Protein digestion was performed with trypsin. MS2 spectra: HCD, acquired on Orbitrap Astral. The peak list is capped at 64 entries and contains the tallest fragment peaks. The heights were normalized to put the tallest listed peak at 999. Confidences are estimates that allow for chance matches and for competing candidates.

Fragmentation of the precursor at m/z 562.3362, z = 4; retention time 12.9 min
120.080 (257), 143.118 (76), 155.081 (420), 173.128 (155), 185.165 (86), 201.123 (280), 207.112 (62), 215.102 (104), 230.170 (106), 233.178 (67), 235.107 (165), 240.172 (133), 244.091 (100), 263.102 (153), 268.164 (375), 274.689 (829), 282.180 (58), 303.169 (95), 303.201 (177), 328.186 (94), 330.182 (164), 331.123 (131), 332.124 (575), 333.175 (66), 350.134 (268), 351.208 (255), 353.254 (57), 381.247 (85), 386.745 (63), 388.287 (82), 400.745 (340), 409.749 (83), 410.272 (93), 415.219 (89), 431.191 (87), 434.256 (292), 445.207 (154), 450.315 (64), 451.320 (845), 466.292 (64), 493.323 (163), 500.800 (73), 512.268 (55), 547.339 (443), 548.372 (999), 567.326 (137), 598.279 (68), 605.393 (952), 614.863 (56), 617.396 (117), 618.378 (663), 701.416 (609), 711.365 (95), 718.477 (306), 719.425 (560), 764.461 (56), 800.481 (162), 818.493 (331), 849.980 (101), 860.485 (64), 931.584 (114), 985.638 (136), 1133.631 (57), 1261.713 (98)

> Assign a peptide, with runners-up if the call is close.
[TMTpro]-ELATVLSDQPGLLGPK[TMTpro] - 0.99

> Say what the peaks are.
548.372 (y2), 605.393 (y3), 451.320 (y1), 274.689 (y2++), 618.378 (b3), 701.416 (b4-H2O), 719.425 (b4), 547.339 (b2), 155.081 (internal PG), 268.164 (internal PGL), 818.493 (b5), 718.477 (y4), 434.256 (b1), 201.123 (internal TV), 303.201 (y3++), 493.323 (y7++), 800.481 (b5-H2O), 173.128 (internal TV-CO), 985.638 (y7), 331.123 (internal SDQ), 931.584 (b6), 244.091 (internal DQ), 415.219 (internal VLSD), 381.247 (internal PGLL), 1133.631 (b8), 764.461 (y12++), 614.863 (y9++)

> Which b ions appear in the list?
b1, b2, b3, b4, b5, b6 and b8.